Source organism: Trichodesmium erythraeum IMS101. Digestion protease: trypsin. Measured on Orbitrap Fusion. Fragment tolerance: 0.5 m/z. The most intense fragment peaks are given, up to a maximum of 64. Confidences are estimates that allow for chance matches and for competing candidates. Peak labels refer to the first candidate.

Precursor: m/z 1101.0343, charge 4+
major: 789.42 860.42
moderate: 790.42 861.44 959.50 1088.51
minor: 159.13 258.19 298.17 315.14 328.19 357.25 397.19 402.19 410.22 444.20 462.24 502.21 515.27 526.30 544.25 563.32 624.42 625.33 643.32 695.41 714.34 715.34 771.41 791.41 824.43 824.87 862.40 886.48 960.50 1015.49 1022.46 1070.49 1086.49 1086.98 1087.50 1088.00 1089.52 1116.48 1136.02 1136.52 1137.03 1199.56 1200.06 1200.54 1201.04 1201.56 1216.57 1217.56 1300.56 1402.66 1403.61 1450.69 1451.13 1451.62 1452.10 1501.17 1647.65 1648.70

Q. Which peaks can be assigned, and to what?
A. 159.13 is Imm-W | 315.14 is b6²⁺ | 357.25 is y3-H2O | 402.19 is b4 | 444.20 is y4-H2O or b8²⁺ | 462.24 is y4 | 515.27 is b5 | 563.32 is y5 | 771.41 is y7-H2O | 789.42 is y7 | 790.42 is y7+i | 824.43 is b15²⁺ or b23³⁺ | 860.42 is y8 | 861.44 is y8+i | 886.48 is b8 | 959.50 is y9 | 960.50 is y9+i | 1015.49 is b9 | 1070.49 is y10-H2O | 1086.98 is b20²⁺ | 1088.51 is y10 | 1089.52 is y10+i | 1116.48 is b10 | 1136.52 is b21²⁺ | 1199.56 is b11-H2O or y11-NH3 | 1200.06 is b22²⁺ | 1216.57 is y11 | 1217.56 is b11 | 1402.66 is y12 | 1403.61 is y12+i | 1451.13 is b27²⁺ | 1647.65 is b15

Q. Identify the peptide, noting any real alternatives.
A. TTAQLNKEETTETEAKPAVEVQAEGEDVWQEVAPETSEVK
How sure: 0.99

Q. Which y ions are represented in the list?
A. y4, y5, y7, y8, y9, y10, y11 and y12.

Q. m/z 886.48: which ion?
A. m/z 886.48 represents b8, namely the first 8 residues (TTAQLNKE), charge 1+.

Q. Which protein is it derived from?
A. ATP-binding region, ATPase-like (Tery_4127, Q10X89), residues 386 to 425.

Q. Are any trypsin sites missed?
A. 1 in total, after K7.